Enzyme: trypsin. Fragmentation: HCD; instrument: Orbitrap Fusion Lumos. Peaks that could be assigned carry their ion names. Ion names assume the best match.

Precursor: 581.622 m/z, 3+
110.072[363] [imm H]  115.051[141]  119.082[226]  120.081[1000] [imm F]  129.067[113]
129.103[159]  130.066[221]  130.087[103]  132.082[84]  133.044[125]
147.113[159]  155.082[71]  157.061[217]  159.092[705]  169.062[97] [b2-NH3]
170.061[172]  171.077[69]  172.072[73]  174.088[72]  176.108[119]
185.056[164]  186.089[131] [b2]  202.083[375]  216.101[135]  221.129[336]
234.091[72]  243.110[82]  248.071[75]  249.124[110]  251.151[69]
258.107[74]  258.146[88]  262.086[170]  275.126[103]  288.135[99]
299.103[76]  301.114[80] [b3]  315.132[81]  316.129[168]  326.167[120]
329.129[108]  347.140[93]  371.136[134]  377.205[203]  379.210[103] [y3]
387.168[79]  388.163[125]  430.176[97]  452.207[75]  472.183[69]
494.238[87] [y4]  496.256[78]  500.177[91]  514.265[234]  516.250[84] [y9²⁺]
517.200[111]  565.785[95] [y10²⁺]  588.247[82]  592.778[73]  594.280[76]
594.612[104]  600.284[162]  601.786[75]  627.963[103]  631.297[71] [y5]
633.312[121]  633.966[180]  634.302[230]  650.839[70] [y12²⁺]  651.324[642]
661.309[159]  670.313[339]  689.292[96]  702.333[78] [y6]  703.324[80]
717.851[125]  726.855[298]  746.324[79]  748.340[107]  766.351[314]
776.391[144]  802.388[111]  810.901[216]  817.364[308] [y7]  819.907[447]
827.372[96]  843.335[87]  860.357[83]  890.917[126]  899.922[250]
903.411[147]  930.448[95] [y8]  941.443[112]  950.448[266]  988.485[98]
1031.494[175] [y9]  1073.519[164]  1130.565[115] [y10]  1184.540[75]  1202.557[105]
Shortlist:
  GQDAAGIVTIDAHN(deam)GFR (confidence 99%)
PTMs: deamidation on N14
Elemental formula: C74H115N23O26
Intensity explained: 19%
Observed mass: 1741.844 Da
Residues the ladder does not order: G1-Q2, G6-I7, G15-R17